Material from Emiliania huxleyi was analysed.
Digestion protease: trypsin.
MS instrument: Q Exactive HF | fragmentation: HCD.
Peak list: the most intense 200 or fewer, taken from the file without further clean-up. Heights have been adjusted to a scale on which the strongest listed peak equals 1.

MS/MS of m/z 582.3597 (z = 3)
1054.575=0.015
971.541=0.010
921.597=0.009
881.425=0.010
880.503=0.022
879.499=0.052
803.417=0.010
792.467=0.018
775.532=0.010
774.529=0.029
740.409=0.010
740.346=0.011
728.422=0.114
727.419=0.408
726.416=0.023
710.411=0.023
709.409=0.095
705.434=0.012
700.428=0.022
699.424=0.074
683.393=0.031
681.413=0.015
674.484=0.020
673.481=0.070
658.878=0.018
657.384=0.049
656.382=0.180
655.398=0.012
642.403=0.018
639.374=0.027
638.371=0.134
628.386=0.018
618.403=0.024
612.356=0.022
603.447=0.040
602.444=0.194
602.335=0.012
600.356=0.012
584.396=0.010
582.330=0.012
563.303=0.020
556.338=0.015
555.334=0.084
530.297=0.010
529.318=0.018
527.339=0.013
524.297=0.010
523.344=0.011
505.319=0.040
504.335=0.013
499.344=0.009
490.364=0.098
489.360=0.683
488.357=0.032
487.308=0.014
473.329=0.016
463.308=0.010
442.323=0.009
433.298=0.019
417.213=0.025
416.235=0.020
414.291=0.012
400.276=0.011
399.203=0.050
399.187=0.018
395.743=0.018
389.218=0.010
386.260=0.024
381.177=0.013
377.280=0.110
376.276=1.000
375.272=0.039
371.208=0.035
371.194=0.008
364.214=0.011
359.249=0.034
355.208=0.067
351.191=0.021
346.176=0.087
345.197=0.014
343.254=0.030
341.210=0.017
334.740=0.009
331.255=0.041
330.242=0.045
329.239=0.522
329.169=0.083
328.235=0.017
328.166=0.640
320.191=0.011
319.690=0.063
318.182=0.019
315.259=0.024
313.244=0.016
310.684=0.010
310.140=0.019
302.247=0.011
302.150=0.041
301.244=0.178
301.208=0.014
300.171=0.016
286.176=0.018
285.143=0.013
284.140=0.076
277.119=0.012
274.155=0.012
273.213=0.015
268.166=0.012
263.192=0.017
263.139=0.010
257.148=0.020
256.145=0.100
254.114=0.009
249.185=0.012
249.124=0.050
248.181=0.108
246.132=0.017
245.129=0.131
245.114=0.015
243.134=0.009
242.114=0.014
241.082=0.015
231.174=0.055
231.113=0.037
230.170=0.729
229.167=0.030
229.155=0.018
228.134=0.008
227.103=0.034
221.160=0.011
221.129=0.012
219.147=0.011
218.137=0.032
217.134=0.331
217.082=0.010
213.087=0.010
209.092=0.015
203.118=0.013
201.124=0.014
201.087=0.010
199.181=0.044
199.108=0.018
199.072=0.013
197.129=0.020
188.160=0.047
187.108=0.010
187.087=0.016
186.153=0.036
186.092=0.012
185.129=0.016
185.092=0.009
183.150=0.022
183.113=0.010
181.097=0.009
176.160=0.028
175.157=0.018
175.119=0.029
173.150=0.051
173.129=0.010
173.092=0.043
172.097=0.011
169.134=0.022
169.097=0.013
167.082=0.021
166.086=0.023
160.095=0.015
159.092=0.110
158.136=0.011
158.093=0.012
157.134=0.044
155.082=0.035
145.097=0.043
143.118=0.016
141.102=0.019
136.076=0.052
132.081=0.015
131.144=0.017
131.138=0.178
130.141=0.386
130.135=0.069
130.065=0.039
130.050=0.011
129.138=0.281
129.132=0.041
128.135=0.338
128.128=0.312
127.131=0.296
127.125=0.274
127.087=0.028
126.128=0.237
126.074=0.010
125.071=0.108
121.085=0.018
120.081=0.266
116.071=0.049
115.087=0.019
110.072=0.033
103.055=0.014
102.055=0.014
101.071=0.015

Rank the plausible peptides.
(+229.16)-VPETAPFTALIK(+229.16)
Match confidence: secure, 99%

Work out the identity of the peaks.
102.055 Imm-E
120.081 Imm-F
121.085 Imm-F isotope
126.128 reporter ion
127.125 reporter ion
127.131 reporter ion
128.128 reporter ion
128.135 reporter ion
129.132 reporter ion
129.138 reporter ion
130.135 reporter ion
130.141 reporter ion
131.138 reporter ion
131.144 reporter ion
141.102 int AP-CO
145.097 int TA-CO
155.082 int TA-H2O
157.134 int AL-CO
158.136 int AL-CO isotope
169.097 int AP
173.092 int TA
185.129 int AL
199.108 int PE-CO
209.092 int PE-H2O
217.134 int PF-CO
218.137 int PF-CO isotope
221.129 int FT-CO
227.103 int PE
230.170 whole tag
231.113 int FT-H2O
231.174 whole tag isotope
245.129 int PF
246.132 int PF isotope
249.124 int FT
268.166 int TAL-H2O
286.176 int TAL
301.244 a1
302.247 a1 isotope
328.166 int PFT-H2O
329.169 int PFT-H2O isotope
329.239 b1
330.242 b1 isotope
346.176 int PFT
359.249 y1-NH3
376.276 y1
377.280 y1 isotope
399.187 int PETA
417.213 int TAPF
489.360 y2
490.364 y2 isotope
527.339 a3
530.297 int PFTAL
555.334 b3
556.338 b3 isotope
602.444 y3
603.447 y3 isotope
628.386 a4
638.371 b4-H2O
639.374 b4-H2O isotope
656.382 b4
657.384 b4 isotope
673.481 y4
674.484 y4 isotope
699.424 a5
700.428 a5 isotope
709.409 b5-H2O
710.411 b5-H2O isotope
727.419 b5
728.422 b5 isotope
774.529 y5
775.532 y5 isotope
921.597 y6
971.541 b7
1054.575 b8-H2O

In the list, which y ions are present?
y1, y2, y3, y4, y5 and y6.

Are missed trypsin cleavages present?
No, none.

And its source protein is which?
Ubiquitin-fold modifier 1 (EMIHUDRAFT_414385, R1E3C2), residues 27 to 38.

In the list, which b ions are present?
b1, b3, b4, b5 and b7.